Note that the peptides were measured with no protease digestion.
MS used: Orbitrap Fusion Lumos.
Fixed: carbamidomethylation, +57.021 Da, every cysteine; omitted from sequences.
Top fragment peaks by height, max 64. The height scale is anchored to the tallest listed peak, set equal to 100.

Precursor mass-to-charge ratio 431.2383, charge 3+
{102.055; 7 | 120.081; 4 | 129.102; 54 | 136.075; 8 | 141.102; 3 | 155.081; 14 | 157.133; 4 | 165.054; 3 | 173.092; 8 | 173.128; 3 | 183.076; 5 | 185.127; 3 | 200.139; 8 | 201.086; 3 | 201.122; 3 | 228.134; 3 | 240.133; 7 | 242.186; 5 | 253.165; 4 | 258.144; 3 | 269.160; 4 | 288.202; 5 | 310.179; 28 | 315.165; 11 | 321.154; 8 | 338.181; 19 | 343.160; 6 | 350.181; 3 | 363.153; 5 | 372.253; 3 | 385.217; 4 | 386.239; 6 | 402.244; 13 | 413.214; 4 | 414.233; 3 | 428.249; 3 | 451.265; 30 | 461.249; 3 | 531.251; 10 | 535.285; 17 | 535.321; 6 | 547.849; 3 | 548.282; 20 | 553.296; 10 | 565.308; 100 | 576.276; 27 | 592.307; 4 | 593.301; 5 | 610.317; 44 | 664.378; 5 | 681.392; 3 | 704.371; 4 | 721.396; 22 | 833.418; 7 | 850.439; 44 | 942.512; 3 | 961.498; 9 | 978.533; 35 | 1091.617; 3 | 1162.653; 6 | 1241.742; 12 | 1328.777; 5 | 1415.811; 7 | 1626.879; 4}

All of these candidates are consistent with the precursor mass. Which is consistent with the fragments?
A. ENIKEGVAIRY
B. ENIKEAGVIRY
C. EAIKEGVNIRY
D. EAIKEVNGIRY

C (EAIKEGVNIRY). The b and y ions that match come to 3 for A, 3 for B, 10 for C and 8 for D.

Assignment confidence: confident, 99%
Interpreted peaks:
| m/z | ion |
|---|---|
| 338.181 | y2 |
| 451.265 | y3 |
| 565.308 | y4 |
| 664.378 | y5 |
| 721.396 | y6 |
| 850.439 | y7 |
| 978.533 | y8 |
| 1091.617 | y9 |
| 1162.653 | y10 |
| 201.086 | b2 |
| 321.154 | y2-NH3 |
| 548.282 | y4-NH3 |
| 704.371 | y6-NH3 |
| 833.418 | y7-NH3 |
| 961.498 | y8-NH3 |
| 183.076 | b2-H2O |
| 553.296 | b5-H2O |
| 610.317 | b6-H2O |
| 102.055 | a1 |
| 173.092 | a2 |
| 157.133 | AI-CO internal |
| 185.127 | AI internal |
| 200.139 | NI-CO internal |
| 228.134 | NI internal |
| 240.133 | KE-H2O internal |
| 242.186 | IK internal |
| 258.144 | KE internal |
| 315.165 | KEG internal |
| 414.233 | KEGV internal |
| 428.249 | IKEG internal |
| 136.075 | imm. Y |